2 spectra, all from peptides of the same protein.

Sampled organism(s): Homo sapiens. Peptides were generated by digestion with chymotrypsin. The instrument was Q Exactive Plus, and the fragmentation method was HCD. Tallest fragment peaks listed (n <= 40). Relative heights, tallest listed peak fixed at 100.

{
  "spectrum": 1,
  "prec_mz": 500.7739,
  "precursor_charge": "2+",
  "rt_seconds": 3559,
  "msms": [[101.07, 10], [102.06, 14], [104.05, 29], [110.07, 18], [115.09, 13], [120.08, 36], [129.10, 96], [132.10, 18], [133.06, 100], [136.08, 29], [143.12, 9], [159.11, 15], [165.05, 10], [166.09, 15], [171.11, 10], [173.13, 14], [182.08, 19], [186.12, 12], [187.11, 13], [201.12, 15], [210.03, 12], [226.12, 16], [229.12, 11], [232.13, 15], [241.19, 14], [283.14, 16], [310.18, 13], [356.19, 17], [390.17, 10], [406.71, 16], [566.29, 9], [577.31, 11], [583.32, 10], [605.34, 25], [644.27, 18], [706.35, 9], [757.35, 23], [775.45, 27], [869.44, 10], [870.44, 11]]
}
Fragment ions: imm(Q) (101.07); y1 (133.06); a2 (143.12); b2 (171.11); y2 (232.13); b4 (356.19); b6-NH3 (566.29); b6 (583.32); y9-H2O (869.44); y9-H2O isotope (870.44)
Candidate: LGGQLNVSVN
Chance of being right: 0.99

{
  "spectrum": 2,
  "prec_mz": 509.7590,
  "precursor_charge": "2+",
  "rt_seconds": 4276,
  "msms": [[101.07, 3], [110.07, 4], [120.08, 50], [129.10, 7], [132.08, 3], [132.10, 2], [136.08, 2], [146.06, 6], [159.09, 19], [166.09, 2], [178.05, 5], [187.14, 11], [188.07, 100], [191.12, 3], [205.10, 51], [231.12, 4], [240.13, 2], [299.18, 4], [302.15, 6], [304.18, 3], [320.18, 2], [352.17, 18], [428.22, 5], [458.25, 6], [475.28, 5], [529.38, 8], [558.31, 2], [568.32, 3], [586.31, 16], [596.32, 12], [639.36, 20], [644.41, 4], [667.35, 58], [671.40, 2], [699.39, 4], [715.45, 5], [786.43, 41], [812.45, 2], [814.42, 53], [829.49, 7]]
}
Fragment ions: imm(F) (120.08); imm(W) (159.09); y1 (205.10); PAA internal (240.13); b3 (299.18); y2 (352.17); b4 (428.22); a6 (568.32); b6 (596.32); a7 (639.36); b7 (667.35); a8 (786.43); b8 (814.42)
Candidate: AAREPAAFW
Chance of being right: 0.99

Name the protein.
Acetyl-coenzyme A synthetase 2-like, mitochondrial (ACSS1, Q9NUB1).

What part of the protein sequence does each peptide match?
AAREPAAFW (65-73), LGGQLNVSVN (104-113).

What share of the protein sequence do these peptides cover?
19 of 689 residues (3%).